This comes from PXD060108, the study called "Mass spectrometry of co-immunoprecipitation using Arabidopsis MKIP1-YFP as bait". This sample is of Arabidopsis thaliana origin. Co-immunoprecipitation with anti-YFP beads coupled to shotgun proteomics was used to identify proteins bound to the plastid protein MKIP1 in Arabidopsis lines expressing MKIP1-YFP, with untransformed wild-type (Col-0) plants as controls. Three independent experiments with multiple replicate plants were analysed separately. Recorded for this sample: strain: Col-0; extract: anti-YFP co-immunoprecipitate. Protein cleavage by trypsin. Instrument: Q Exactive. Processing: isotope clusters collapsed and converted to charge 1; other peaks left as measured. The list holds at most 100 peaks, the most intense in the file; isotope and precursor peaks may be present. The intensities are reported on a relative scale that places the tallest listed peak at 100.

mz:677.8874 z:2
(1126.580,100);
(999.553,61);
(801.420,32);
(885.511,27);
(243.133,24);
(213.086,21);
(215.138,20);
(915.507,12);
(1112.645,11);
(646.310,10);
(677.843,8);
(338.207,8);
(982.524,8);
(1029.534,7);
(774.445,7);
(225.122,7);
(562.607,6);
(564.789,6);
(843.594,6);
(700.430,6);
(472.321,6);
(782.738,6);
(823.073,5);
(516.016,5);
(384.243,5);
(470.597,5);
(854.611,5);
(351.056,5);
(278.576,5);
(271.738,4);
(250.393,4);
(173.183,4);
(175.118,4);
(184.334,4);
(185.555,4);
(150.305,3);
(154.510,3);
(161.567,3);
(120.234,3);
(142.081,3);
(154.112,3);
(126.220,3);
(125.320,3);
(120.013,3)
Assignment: ELLNGQEVVVVR
Est. probability: 99%
Close rivals: none
Calculated monoisotopic mass: 1353.7616 Da
Precursor error: -1.0 ppm
Share of listed intensity explained: 37%
Cleavages seen: 7 of 11
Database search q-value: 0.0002
Precursor neutral mass: 1353.760 Da
Order not fixed by the main ion series: E1-L2, G5-Q6, E7-V8
Fragment ions: 999.553 = y9, 885.511 = y8, 243.133 = b2, 215.138 = a2, 1112.645 = y10, 338.207 = b3-H2O, 982.524 = b9, 225.122 = b2-H2O, 700.430 = y6, 472.321 = y4, 175.118 = y1